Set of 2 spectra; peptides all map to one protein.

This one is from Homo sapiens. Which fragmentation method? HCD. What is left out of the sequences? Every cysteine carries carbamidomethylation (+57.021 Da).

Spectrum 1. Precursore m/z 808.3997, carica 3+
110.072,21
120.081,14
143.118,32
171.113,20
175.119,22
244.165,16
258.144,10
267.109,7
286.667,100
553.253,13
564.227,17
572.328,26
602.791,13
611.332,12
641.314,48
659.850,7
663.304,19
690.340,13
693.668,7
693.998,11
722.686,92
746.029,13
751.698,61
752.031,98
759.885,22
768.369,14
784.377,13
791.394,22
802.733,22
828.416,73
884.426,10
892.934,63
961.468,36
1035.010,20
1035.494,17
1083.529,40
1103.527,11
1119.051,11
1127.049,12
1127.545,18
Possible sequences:
* GISPFHEHAEVVFTANDSGPRR (firm)
Peaks accounted for:
110.072,21 [Imm-H]
120.081,14 [Imm-F]
143.118,32 [a2]
171.113,20 [b2]
175.119,22 [y1]
244.165,16 [?]
258.144,10 [b3]
267.109,7 [int(HE)]
286.667,100 [y5++]
553.253,13 [b10++]
564.227,17 [?]
572.328,26 [y5]
602.791,13 [b11++]
611.332,12 [?]
641.314,48 [?]
659.850,7 [y12++]
663.304,19 [?]
690.340,13 [?]
693.668,7 [?]
693.998,11 [?]
722.686,92 [y19+++]
746.029,13 [?]
751.698,61 [y20+++]
752.031,98 [y20+++ isotope]
759.885,22 [y14++]
768.369,14 [b7]
784.377,13 [y7-NH3]
791.394,22 [?]
802.733,22 [?]
828.416,73 [y15++]
884.426,10 [y16-NH3++]
892.934,63 [y16++]
961.468,36 [y17++]
1035.010,20 [y18++]
1035.494,17 [?]
1083.529,40 [y19++]
1103.527,11 [y10-NH3]
1119.051,11 [?]
1127.049,12 [y20++]
1127.545,18 [y20++ isotope]

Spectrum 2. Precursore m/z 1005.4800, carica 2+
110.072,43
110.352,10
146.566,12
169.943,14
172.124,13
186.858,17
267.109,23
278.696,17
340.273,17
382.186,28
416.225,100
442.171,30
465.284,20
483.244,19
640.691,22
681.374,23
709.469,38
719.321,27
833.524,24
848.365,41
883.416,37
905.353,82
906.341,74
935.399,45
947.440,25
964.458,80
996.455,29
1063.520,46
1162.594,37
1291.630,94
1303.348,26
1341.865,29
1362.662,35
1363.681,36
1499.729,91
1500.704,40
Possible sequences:
* PFHEHAEVVFTANDSGPR (firm)
Peaks accounted for:
110.072,43 [Imm-H]
110.352,10 [?]
146.566,12 [?]
169.943,14 [?]
172.124,13 [?]
186.858,17 [?]
267.109,23 [int(HE)]
278.696,17 [?]
340.273,17 [?]
382.186,28 [b3]
416.225,100 [y4]
442.171,30 [?]
465.284,20 [?]
483.244,19 [?]
640.691,22 [?]
681.374,23 [?]
709.469,38 [?]
719.321,27 [b6]
833.524,24 [?]
848.365,41 [b7]
883.416,37 [y16++]
905.353,82 [?]
906.341,74 [?]
935.399,45 [?]
947.440,25 [b8]
964.458,80 [y9]
996.455,29 [precursor-H2O++]
1063.520,46 [y10]
1162.594,37 [y11]
1291.630,94 [y12]
1303.348,26 [?]
1341.865,29 [?]
1362.662,35 [y13]
1363.681,36 [?]
1499.729,91 [y14]
1500.704,40 [?]

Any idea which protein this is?
Transthyretin (TTR, P02766).

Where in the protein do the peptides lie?
GISPFHEHAEVVFTANDSGPRR (103-124), PFHEHAEVVFTANDSGPR (106-123).

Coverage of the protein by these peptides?
15% coverage, from 22 of 147 residues.